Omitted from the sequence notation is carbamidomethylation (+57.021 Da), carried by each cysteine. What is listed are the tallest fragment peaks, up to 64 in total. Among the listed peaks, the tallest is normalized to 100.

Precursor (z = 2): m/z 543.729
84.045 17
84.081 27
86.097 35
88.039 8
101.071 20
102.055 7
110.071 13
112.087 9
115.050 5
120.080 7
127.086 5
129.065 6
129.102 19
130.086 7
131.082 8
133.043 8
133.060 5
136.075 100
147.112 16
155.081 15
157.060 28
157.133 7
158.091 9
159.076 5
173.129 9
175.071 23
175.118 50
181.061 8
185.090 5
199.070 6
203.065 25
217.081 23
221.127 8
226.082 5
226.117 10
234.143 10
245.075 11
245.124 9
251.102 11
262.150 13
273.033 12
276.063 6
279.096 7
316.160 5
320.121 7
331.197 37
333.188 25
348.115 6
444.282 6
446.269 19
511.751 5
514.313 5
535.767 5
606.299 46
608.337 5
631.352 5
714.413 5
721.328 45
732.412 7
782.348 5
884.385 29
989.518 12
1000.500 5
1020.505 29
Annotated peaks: 175.118 [y1+ +R] | 262.150 [y2+ +S] | 333.188 [y3+ +A] | 446.269 [y4+ +I] | 606.299 [y5+ +C] | 721.328 [y6+ +D] | 884.385 [y7+ +Y] | 203.065 [b2+ +SD] | 158.091 [y1-NH3+] | 245.124 [y2-NH3+] | 316.160 [y3-NH3+] | 348.115 [b3-H2O+] | 175.071 [a2+] | 131.082 [AS-CO internal] | 159.076 [AS internal] | 251.102 [DY-CO internal] | 276.063 [DC internal] | 279.096 [DY internal] | 86.097 [L/I immonium] | 88.039 [D immonium] | 112.087 [R-NH3 immonium] | 133.043 [C(cam) immonium] | 136.075 [Y immonium]
Proposed peptide: SDYDCIASR
Probability correct: 99%
Chemical formula: C43H67N13O18S | Monoisotopic mass: 1085.4448 Da | Explained intensity: 53% | Bond coverage: 7 of 8 | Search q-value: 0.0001 | Source protein: RNA helicase (Ddx3y, A0A8I6A7A4) | Protein positions: 96-104 | Residues the ladder does not order: S1-D2

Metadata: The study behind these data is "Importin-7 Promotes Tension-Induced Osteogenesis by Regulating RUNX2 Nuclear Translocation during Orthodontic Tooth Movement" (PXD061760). Source species: Rattus norvegicus. Experimental condition: material: bone marrow mesenchymal stem cells (lysate); pull-down: anti-IPO7 antibody; extract: immunoprecipitate. Proteins were digested with trypsin. Run on Q Exactive. Peaks come from MaxQuant's processed lists, in which most multiply charged fragments are given as 1+.